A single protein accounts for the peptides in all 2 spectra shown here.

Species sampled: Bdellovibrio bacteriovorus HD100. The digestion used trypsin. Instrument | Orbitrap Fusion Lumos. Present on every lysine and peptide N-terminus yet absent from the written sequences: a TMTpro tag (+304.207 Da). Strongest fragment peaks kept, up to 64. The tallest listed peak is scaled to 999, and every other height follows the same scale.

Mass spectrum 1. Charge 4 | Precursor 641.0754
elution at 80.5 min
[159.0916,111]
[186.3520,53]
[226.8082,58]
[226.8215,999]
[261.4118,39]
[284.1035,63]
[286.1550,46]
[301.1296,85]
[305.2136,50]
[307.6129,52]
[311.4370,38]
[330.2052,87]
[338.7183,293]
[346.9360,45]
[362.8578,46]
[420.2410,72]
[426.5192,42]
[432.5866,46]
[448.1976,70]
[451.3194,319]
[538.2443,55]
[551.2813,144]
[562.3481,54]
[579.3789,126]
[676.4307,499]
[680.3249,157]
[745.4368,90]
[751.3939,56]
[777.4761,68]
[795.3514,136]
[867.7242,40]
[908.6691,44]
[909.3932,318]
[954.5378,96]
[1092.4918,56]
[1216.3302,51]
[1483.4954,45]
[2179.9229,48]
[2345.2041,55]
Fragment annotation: {"159.0916": "imm. W", "286.1550": "int. VW", "301.1296": "int. WN", "305.2136": "cleaved tag", "330.2052": "y3-NH3(2+)", "338.7183": "y3(2+)", "420.2410": "b1", "448.1976": "int. WNF", "451.3194": "y1", "551.2813": "b2", "562.3481": "y2-NH3", "579.3789": "y2", "676.4307": "y3", "680.3249": "b3", "777.4761": "y4", "795.3514": "b4", "909.3932": "b5", "1092.4918": "b7-NH3"}
Assignment: DMEDNVTVWNFETPQK (99%)

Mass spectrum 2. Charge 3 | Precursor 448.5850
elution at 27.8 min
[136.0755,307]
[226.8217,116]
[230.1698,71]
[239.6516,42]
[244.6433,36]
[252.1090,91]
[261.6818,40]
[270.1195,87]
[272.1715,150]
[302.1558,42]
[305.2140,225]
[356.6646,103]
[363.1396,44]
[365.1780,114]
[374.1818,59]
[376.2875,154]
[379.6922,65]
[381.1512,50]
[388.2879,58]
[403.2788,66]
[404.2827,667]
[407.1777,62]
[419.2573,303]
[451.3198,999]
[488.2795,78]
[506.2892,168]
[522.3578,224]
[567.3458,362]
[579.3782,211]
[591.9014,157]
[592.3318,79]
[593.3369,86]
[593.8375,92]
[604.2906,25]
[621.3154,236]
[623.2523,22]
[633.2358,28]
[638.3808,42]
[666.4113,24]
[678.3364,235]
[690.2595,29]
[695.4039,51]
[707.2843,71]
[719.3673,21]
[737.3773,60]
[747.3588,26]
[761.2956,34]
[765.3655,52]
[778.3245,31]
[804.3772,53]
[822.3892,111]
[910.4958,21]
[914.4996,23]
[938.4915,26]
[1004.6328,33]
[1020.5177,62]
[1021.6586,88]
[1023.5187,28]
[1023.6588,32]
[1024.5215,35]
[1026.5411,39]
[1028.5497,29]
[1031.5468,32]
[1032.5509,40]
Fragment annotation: {"261.6818": "y2(2+)", "305.2140": "cleaved tag", "419.2573": "b1", "451.3198": "y1", "488.2795": "b2-H2O", "506.2892": "b2", "522.3578": "y2", "579.3782": "y3", "604.2906": "b3-NH3", "621.3154": "b3", "666.4113": "y4", "678.3364": "b4", "737.3773": "a5", "747.3588": "b5-H2O", "765.3655": "b5", "804.3772": "b6-H2O", "822.3892": "b6"}
Assignment: NSDGSGAK (99%)

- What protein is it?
  Uncharacterized protein (Bd0498, Q6MQH0).

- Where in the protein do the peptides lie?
  DMEDNVTVWNFETPQK (356-371), NSDGSGAK (593-600).

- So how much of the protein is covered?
  4% of the protein: 24 of 614 residues.